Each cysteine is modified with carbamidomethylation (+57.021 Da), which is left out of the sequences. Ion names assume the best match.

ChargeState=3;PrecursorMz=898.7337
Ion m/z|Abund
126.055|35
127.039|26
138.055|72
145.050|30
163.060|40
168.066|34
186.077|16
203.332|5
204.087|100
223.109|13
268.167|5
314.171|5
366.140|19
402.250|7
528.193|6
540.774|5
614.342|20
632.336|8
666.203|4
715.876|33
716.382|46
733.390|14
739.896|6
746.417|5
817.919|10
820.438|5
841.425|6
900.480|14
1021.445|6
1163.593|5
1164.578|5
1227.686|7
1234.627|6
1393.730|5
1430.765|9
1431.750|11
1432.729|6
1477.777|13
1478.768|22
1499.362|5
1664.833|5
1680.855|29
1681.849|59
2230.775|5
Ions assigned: 402.250 -> y3+ +NIR | 632.336 -> y5+ +TE | 733.390 -> y6+ +T | 1227.686 -> y11+ | 614.342 -> y11++ | 223.109 -> a2+ | 138.055 -> oxonium HexNAc fragment | 168.066 -> oxonium HexNAc-2H2O | 186.077 -> oxonium HexNAc-H2O | 204.087 -> oxonium HexNAc | 366.140 -> oxonium HexHexNAc | 528.193 -> oxonium Hex2HexNAc | 1477.777 -> Y0+ | 1680.855 -> Y1+ | 268.167 -> int(PVA) | 1478.768 -> Y0+ isotope
Best match: SYPVAN[+1216.4229]LTTENIR (confidence 90%)
Calculated monoisotopic mass: 2693.1801 Da; Precursor mass error: -0.3 ppm; Intensity explained: 49%; Organism: Aspergillus oryzae

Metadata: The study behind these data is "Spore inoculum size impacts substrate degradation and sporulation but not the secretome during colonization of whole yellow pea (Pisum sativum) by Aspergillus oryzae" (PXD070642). The study covers Lathyrus oleraceus and Aspergillus oryzae RIB40. The digesting enzyme was trypsin. Run on Orbitrap Exploris 480.